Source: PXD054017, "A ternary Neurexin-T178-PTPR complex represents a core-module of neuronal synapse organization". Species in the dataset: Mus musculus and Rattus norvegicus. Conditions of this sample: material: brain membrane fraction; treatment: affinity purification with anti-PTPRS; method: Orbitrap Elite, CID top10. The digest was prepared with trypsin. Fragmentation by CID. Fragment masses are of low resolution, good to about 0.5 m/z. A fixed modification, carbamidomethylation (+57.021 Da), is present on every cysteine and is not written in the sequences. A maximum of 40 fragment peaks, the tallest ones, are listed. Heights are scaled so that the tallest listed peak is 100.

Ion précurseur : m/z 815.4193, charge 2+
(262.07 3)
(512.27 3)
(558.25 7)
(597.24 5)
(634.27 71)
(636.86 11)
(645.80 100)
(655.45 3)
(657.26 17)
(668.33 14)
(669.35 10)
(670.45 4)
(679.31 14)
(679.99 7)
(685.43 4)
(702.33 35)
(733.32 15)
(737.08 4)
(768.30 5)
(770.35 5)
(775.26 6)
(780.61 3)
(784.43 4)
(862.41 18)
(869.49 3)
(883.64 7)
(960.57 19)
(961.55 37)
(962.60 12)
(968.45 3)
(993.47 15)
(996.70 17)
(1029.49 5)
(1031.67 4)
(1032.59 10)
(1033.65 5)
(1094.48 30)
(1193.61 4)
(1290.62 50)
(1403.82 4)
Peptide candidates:
1. LIIPVTMEVPCDSR | 99%
Elemental formula: C70H120N18O22S2
Error: -1.6 ppm
Share of listed intensity explained: 64%
Cleavages seen: 9 of 13
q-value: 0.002
Peptide ends: one end was not made by the enzyme
Order not fixed by the main ion series: P10-D12, S13-R14
Explained peaks: 262.07 = y2, 634.27 = y5, 733.32 = y6, 862.41 = y7, 993.47 = y8, 1094.48 = y9, 1193.61 = y10, 597.24 = y10(2+), 1290.62 = y11, 645.80 = y11(2+), 1403.82 = y12, 702.33 = y12(2+), 996.70 = b9, 636.86 = y11-H2O(2+), 869.49 = a8